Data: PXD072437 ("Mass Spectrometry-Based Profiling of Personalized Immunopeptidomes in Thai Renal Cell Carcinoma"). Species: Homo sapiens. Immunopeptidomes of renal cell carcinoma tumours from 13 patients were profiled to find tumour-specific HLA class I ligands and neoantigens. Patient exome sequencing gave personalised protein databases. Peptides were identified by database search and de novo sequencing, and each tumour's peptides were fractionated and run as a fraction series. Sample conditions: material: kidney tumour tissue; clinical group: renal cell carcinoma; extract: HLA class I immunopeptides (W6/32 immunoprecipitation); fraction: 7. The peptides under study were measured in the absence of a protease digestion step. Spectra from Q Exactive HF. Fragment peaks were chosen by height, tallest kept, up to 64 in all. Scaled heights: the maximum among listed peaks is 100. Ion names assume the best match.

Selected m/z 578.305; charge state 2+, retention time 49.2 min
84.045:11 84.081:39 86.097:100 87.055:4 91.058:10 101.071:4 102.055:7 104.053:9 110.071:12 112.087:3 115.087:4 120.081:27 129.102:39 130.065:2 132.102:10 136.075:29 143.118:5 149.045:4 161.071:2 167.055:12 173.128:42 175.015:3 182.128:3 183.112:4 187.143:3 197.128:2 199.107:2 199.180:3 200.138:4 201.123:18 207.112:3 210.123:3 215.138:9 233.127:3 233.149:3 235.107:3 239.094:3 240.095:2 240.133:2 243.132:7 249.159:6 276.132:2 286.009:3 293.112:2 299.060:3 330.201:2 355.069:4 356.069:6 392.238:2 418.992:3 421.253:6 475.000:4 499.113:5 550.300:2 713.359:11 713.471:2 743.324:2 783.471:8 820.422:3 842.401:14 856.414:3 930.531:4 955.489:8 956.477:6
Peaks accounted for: y3 = 421.253, y4 = 550.300, y5 = 713.359, y6 = 842.401, y7 = 955.489, b2 = 201.123, b2-18 = 183.112, a2 = 173.128, int. IE-28 = 215.138, int. IE = 243.132, int. EY = 293.112, E-18 immonium = 84.045, L/I immonium = 86.097, E immonium = 102.055, R-17 immonium = 112.087, F immonium = 120.081, Y immonium = 136.075
Top hit: SLIEYEFRV
Est. probability: 85%
Runners-up: SILEYRDFL, 10%
Bonds covered: 5 of 8
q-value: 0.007
Source protein: Integrin alpha-6 (ITGA6, P23229)
Location: 867-875
Taxon: Homo sapiens
Neutral mass: 1154.595 Da
Order not shown by the fragments: S1-L2, F7-V9